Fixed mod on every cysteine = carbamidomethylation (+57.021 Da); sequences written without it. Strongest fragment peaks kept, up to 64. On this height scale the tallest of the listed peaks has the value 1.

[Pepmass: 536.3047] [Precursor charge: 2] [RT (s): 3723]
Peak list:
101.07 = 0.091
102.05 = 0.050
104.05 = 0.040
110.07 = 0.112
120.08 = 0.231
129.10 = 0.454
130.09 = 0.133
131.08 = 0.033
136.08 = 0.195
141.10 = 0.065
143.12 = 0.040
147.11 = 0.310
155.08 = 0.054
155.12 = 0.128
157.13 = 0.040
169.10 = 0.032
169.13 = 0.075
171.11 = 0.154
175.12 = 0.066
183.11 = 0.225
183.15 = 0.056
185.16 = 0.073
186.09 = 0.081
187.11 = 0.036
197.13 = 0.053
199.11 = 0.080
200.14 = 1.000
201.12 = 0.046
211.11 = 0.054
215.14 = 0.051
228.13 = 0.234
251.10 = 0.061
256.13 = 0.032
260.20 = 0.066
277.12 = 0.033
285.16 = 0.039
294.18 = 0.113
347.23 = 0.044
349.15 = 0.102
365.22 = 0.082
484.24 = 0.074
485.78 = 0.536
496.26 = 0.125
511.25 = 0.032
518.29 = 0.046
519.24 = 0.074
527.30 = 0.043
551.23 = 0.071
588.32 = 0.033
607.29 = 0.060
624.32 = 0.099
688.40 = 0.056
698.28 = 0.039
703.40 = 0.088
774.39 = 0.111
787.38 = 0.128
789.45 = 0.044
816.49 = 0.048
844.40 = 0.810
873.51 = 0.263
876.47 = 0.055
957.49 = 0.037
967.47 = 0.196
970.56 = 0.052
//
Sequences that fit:
1. TPGLNELSIK [0.99]
PTMs: none
Theoretical neutral mass: 1070.5972 Da
Error: -2.2 ppm
Matched intensity: 32%
Cleavages seen: 7 of 9
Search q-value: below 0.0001
Assigned peaks: 147.11 [y1+ +K]; 260.20 [y2+ +I]; 347.23 [y3+ +S]; 703.40 [y6+ +NEL]; 873.51 [y8+ +GL]; 970.56 [y9+ +P]; 485.78 [y9++]; 199.11 [b2+ +TP]; 256.13 [b3+ +G]; 129.10 [y1-H2O+]; 130.09 [y1-NH3+]; 171.11 [a2+]; 228.13 [a3+]; 527.30 [precursor-H2O++]; 511.25 [internal-PGLNE]; 102.05 [E immonium]
Probable co-eluting peptide: NLGYQMAFK, charge 2, m/z 536.27; its peaks: 285.16 [b3+]; 294.18 [y2+]; 365.22 [y3+]; 496.26 [y4+]; 624.32 [y5+]; 787.38 [y6+]; 844.40 [y7+]; 957.49 [y8+]

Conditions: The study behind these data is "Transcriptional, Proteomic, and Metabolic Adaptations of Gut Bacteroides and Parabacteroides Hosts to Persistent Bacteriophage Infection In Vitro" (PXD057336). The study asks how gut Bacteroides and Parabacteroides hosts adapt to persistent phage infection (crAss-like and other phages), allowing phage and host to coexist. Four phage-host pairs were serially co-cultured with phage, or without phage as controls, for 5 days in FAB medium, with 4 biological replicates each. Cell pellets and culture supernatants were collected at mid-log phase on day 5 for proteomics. Proteins were subjected to digestion with trypsin. For these measurements the instrument was Orbitrap Exploris 480 and fragmentation was done by HCD.